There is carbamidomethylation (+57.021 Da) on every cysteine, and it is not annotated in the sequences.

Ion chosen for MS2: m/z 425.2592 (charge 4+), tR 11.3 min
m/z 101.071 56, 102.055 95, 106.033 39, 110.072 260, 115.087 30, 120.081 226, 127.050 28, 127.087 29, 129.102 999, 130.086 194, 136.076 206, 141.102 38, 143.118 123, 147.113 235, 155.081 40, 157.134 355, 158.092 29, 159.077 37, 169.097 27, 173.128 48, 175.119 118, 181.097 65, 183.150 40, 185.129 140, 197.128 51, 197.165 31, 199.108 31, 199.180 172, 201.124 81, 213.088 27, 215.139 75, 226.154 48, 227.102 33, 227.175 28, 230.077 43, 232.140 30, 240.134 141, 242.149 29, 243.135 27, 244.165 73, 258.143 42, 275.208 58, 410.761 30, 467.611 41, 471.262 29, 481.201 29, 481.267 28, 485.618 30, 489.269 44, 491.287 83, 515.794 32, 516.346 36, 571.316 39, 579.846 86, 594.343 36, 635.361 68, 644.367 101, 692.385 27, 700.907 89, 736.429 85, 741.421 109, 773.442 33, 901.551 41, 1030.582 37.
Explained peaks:
147.113: y1 +K
275.208: y2 +K
516.346: y4 +LQ
773.442: y6 +EQ
901.551: y7 +K
1030.582: y8 +E
515.794: y8++
579.846: y9++ +K
644.367: y10++ +E
700.907: y11++ +L
467.611: y11+++
736.429: y12++ +A
491.287: y12+++
227.175: b2 +IL
129.102: y1-H2O
130.086: y1-NH3
635.361: y10-H2O++
692.385: y11-NH3++
199.180: a2
101.071: Imm-Q
102.055: Imm-E
Peptide: ILALEKEKEQLQKK [almost certain]
PTMs: none; Precursor error: -0.6 ppm; Explained intensity: 46%; Backbone bonds with an ion: 10 of 13; Protein: Golgin subfamily B member 1 (GOLGB1, Q14789); Taxon: Homo sapiens; Observed mass: 1697.008 Da; Residues whose order the peaks leave open: E9-Q10, L11-Q12

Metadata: Sample origin: Homo sapiens. Conditions of this sample: strain: ZR-75-1; material: cultured breast cancer cells; health: breast carcinoma cell line; method: label-free LC-MS/MS, Q Exactive. The proteins were cleaved with trypsin. Fragmentation technique: HCD.